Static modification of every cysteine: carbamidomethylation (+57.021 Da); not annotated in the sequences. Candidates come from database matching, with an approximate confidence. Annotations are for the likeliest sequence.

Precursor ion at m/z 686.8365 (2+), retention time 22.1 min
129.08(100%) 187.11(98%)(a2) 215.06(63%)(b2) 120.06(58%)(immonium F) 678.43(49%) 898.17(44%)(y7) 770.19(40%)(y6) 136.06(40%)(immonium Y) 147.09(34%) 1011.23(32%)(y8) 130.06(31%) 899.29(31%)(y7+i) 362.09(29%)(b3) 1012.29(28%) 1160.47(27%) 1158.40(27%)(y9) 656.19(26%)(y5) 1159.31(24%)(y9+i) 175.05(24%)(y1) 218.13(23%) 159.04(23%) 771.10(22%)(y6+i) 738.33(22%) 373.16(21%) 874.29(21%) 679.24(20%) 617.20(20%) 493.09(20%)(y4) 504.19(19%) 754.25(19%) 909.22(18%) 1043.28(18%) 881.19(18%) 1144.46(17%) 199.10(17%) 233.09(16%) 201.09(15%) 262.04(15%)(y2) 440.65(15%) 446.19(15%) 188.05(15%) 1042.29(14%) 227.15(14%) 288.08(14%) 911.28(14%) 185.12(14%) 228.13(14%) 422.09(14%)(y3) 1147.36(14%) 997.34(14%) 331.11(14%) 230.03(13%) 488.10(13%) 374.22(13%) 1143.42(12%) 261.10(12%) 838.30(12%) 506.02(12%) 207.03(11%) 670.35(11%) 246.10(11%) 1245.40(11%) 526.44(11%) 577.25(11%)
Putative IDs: {"TLFLQNYACSR": 0.99}
Modified residues: only the fixed ones
Precursor error: -1.5 ppm
Backbone bonds with an ion: 9 of 10
From protein: Coatomer subunit alpha (alphaCOP, O77285)
Residues: 967-977
Taxon: Drosophila melanogaster

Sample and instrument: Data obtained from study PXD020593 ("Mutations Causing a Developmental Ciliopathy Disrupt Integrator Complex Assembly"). Species in the dataset: Drosophila melanogaster and Homo sapiens. The sample: strain: S2. Protease for the digest: trypsin. The instrument was Orbitrap Fusion. Expect fragment mass errors of up to 0.5 m/z.